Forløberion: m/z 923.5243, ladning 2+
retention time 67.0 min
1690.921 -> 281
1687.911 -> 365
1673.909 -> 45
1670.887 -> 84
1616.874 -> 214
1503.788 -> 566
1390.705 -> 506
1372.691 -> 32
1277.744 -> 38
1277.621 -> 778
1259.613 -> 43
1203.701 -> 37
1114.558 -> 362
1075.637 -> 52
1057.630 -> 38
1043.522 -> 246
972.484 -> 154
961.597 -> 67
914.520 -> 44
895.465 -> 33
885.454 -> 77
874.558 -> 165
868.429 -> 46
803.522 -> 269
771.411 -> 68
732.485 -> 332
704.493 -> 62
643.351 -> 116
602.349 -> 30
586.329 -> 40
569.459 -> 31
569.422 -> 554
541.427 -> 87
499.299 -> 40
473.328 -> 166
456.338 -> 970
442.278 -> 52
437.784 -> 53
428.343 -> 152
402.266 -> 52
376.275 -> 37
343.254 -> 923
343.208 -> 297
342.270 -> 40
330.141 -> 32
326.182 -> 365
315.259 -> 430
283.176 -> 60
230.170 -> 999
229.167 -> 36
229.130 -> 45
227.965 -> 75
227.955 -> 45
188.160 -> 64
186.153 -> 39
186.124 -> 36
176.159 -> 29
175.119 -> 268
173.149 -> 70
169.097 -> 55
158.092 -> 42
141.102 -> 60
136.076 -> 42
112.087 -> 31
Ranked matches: {"[TMT6plex]-LLIYAASNQGSGVPAR": "99%"}
Error: +1.6 ppm
Matched intensity: 83%
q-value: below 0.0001
Neutral mass: 1845.034 Da
Labelled peaks: tag ion (230.170); b2 (456.338); b1 (343.254); y13 (1277.621); y15 (1503.788); b3 (569.422); y14 (1390.705); a1 (315.259); y3-NH3 (326.182); y12 (1114.558); b4 (732.485); y3 (343.208); b5 (803.522); y1 (175.119); y11 (1043.522); b6 (874.558); y10 (972.484); a2 (428.343); y7 (643.351); a3 (541.427); y9 (885.454); y8 (771.411); b7 (961.597); a4 (704.493); int PA-CO (141.102); int PA (169.097); b8 (1075.637); y4 (442.278); y9-NH3 (868.429); y2-NH3 (229.130); p-H2O²⁺ (914.520); y13-H2O (1259.613); imm. Y (136.076); y1-NH3 (158.092); y6 (586.329); y5 (499.299); b8-H2O (1057.630); b9 (1203.701); int SNQ (330.141); y14-H2O (1372.691); imm. R-NH3 (112.087)

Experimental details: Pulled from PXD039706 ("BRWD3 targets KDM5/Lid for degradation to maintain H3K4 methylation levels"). Sample species: Drosophila melanogaster. Recorded for this sample: material: embryos; time: 18-24 h after egg laying; extract: anti-HA immunoprecipitation; mixed conditions: BRWD3-HA IP and Oregon-R control IP, 3 replicates each. Proteolytic enzyme: trypsin. Measured on Orbitrap Fusion (HCD).